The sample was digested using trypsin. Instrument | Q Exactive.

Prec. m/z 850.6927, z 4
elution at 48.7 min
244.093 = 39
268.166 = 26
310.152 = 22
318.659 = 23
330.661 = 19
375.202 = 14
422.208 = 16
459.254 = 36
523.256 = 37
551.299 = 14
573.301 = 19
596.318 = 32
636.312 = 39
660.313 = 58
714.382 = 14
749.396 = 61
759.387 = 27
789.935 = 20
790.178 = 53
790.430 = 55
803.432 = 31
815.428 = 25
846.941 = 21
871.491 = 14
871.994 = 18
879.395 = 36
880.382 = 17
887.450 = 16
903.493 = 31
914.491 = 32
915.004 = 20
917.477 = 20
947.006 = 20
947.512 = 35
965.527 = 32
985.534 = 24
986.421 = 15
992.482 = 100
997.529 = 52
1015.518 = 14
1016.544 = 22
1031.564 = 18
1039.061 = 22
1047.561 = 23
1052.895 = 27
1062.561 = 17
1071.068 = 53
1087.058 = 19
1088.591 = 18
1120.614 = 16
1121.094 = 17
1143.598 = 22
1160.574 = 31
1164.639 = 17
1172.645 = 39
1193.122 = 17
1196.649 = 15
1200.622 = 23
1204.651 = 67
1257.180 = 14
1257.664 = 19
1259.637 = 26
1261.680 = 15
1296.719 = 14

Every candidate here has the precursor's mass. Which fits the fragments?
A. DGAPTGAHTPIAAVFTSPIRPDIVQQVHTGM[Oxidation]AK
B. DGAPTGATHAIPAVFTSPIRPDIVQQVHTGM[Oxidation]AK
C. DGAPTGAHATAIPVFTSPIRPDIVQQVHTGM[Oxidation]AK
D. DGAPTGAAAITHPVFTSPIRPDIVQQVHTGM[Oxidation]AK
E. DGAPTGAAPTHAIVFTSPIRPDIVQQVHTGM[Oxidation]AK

Pick B, DGAPTGATHAIPAVFTSPIRPDIVQQVHTGM[Oxidation]AK. The matched b and y ions number 22 for A, 26 for B, 22 for C, 21 for D and 21 for E.

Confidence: confident, 99%
Peak labels: 244.093 = b3, 268.166 = int. PAV, 310.152 = int. ATH, 330.661 = y6²⁺, 422.208 = y4, 523.256 = y5, 596.318 = y6-CH4SO, 660.313 = y6, 714.382 = y19³⁺, 759.387 = y7, 803.432 = y22³⁺, 871.491 = y16-CH4SO²⁺, 871.994 = y16-CH4SO²⁺ isotope, 879.395 = b10, 887.450 = y8, 903.493 = y16²⁺, 915.004 = y17-CH4SO²⁺, 947.006 = y17²⁺, 947.512 = y17²⁺ isotope, 965.527 = y18-CH4SO²⁺, 992.482 = b11, 997.529 = y18²⁺, 1015.518 = y9, 1039.061 = y19-CH4SO²⁺, 1052.895 = y30³⁺, 1062.561 = y19-NH3²⁺, 1071.068 = y19²⁺, 1087.058 = b22²⁺, 1120.614 = y20²⁺, 1143.598 = b23²⁺, 1160.574 = b13, 1172.645 = y22-CH4SO²⁺, 1193.122 = b24²⁺, 1204.651 = y22²⁺, 1257.180 = b25²⁺, 1259.637 = b14, 1296.719 = y24²⁺